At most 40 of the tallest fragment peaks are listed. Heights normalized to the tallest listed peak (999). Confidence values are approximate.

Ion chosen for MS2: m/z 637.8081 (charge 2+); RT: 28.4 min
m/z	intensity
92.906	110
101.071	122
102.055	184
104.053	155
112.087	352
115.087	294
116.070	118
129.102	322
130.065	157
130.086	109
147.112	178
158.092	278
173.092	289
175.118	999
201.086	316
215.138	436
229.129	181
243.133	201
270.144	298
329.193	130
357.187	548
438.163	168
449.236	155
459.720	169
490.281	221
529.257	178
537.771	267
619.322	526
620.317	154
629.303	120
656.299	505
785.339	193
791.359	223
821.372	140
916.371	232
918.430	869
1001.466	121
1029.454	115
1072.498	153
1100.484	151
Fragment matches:
* 175.118 = y1 +R
* 490.281 = y4 +MLA
* 619.322 = y5 +E
* 821.372 = y7 +SD
* 918.430 = y8 +P
* 459.720 = y8^2+
* 537.771 = y9^2+ +R
* 201.086 = b2 +AE
* 357.187 = b3 +R
* 656.299 = b6 +PSD
* 785.339 = b7 +E
* 916.371 = b8 +M
* 1029.454 = b9 +L
* 1100.484 = b10 +A
* 158.092 = y1-NH3
* 229.129 = y2-NH3
* 529.257 = y9-NH3^2+
* 173.092 = a2
* 329.193 = a3
* 1001.466 = a9
* 1072.498 = a10
* 629.303 = parent-NH3^2+
* 102.055 = Imm-E
* 104.053 = Imm-M
* 112.087 = Imm-R-NH3
Ranking:
1. AERPSDEMLAR: 99%
Modifications: none; Formula: C51H87N17O19S; Error: -5.4 ppm; Share of listed intensity explained: 71%; Bonds covered: 8 of 10; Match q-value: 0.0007; Protein: Putative periplasmic serine endoprotease DegP-like (htrA, A0A0K2GGK4); Species: Nitrospira moscoviensis; Precursor neutral mass: 1273.602 Da; Termini: one end was not made by the enzyme; Order not shown by the fragments: A1-E2, S5-D6

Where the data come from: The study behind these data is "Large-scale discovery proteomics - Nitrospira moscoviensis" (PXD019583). In terms of species, the sample is from Nitrospira moscoviensis. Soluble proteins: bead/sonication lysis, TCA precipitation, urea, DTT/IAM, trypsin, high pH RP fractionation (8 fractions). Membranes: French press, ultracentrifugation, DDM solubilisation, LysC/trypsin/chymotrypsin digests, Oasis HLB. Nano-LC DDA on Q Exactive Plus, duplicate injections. Proteins were proteolysed with trypsin.